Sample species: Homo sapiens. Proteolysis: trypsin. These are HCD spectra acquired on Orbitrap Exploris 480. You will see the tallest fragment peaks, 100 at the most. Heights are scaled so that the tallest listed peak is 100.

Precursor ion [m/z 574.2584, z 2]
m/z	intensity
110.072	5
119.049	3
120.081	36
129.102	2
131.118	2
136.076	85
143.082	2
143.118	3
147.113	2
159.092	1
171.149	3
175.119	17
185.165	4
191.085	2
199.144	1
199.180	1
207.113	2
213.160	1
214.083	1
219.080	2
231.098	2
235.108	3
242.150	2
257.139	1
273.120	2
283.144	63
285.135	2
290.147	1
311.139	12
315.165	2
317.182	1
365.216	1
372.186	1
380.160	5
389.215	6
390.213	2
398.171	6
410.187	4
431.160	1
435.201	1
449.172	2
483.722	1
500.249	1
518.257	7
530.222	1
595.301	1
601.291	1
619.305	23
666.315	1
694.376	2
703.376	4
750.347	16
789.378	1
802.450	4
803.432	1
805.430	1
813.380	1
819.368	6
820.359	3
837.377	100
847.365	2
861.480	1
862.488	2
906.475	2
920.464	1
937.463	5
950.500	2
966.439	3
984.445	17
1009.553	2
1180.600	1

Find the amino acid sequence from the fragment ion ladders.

The neutral mass is 1146.502 Da for the 2+ precursor at m/z 574.2584.

y ladder as read from the C-terminus, with water plus a proton (19.018) as the base:
y1 175.119: +156.101 = R
y2 290.147: +115.028 = D
y3 389.215: +99.068 = V
y4 518.257: +129.042 = E
y5 619.305: +101.048 = T
y6 750.347: +131.042 = M
y7 837.377: +87.030 = S
y8 984.445: +147.068 = F
Between the last y ion and the whole peptide (MH+): 163.06 = Y

b series, N-terminal end first, starting from the mass of a proton (1.007):
b2 311.139: +310.132 = a gap, perhaps F + Y
b3 398.171: +87.032 = S

Calculated mass 1146.502 Da; matched peptide YFSMTEVDR.

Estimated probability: 0.99
Assignments: 120.081 (imm(F)); 136.076 (imm(Y)); 175.119 (y1); 191.085 (int SM-CO); 207.113 (int FS-CO); 219.080 (int SM); 231.098 (int TE); 235.108 (int FS); 273.120 (y2-NH3); 283.144 (a2); 290.147 (y2); 311.139 (b2); 372.186 (y3-NH3); 380.160 (b3-H2O); 389.215 (y3); 398.171 (b3); 410.187 (y7-H2O²⁺); 449.172 (int SMTE); 483.722 (y8-H2O²⁺); 500.249 (y4-H2O); 518.257 (y4); 601.291 (y5-H2O); 619.305 (y5); 750.347 (y6); 819.368 (y7-H2O); 837.377 (y7); 966.439 (y8-H2O); 984.445 (y8)